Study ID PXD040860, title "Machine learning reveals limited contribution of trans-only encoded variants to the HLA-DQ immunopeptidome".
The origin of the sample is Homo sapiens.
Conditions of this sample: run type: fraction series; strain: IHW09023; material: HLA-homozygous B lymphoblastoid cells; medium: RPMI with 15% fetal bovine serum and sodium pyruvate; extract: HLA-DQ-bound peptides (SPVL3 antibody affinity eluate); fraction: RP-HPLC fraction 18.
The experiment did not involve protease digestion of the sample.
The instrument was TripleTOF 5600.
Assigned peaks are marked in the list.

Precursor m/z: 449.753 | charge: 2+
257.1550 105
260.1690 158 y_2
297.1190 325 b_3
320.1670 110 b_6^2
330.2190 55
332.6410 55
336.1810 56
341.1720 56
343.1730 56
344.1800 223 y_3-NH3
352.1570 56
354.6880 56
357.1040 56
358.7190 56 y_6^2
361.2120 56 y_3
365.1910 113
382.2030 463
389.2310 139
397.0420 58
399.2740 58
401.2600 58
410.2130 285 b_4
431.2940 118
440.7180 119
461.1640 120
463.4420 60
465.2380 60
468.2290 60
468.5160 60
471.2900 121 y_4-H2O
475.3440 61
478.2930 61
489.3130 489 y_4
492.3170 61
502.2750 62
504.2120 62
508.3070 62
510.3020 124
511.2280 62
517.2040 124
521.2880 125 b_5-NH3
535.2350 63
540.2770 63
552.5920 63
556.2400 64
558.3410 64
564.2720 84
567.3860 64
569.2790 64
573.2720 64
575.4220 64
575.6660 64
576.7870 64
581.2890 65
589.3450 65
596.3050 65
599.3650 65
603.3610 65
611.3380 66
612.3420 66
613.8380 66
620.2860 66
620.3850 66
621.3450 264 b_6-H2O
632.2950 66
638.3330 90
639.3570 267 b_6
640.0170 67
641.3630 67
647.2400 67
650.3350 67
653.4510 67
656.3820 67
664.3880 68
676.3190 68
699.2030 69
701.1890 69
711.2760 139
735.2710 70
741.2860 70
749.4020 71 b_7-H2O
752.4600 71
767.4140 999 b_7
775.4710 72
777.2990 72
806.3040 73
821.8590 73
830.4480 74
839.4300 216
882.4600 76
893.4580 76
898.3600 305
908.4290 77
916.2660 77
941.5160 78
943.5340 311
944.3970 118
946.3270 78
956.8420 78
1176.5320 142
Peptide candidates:
#1 (-17.03)-QANIKTQL (99%)
Molecular formula: C39H67N11O13; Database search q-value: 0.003; Protein's organism: Homo sapiens; Precursor neutral mass: 897.491 Da; Residues the ladder does not order: Q1-A2